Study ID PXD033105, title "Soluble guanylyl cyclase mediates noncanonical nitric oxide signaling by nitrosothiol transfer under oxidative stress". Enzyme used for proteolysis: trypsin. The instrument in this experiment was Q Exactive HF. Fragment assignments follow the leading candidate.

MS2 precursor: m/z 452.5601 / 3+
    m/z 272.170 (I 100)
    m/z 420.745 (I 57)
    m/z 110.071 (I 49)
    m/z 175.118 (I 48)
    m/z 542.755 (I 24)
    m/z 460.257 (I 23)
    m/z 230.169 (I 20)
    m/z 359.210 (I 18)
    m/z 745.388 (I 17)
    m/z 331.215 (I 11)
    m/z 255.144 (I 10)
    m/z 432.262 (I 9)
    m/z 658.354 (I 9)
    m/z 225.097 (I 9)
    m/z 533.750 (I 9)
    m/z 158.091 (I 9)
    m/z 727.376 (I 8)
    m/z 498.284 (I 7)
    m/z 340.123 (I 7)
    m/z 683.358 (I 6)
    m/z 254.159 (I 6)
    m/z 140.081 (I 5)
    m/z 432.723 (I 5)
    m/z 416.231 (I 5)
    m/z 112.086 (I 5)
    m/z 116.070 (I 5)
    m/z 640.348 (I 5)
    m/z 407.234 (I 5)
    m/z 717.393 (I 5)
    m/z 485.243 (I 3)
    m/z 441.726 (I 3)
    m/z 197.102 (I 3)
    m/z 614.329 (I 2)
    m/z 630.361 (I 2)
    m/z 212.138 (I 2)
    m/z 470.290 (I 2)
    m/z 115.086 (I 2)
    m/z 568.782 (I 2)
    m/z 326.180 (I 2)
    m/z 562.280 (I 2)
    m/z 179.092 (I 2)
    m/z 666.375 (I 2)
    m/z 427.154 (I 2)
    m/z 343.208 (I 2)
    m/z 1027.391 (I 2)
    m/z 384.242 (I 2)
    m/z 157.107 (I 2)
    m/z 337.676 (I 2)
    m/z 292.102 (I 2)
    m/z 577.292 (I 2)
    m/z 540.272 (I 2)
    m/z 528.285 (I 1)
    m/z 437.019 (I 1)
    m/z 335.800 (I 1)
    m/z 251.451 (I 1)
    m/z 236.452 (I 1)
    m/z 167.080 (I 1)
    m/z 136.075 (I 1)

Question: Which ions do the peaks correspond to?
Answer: imm(H) at 110.071; imm(R-NH3) at 112.086; y1-H2O at 157.107; y1-NH3 at 158.091; y1 at 175.118; internal SH-CO at 197.102; internal SH at 225.097; cleaved tag at 230.169; y2-H2O at 254.159; y2-NH3 at 255.144; y2 at 272.170; a1 at 331.215; internal HSD at 340.123; b1 at 359.210; internal SHSD at 427.154; a2 at 432.262; b6-H2O^2 at 432.723; b6^2 at 441.726; b2 at 460.257; b7^2 at 485.243; b8-H2O^2 at 533.750; b8^2 at 542.755; a4 at 630.361; b4-H2O at 640.348; b4 at 658.354; a5 at 717.393; b5-H2O at 727.376; b5 at 745.388

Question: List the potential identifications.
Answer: [TMT6plex]-ETPTSHSDPR (very strong)

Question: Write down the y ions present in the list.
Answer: y1 and y2.

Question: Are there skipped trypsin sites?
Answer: Missed sites: 0.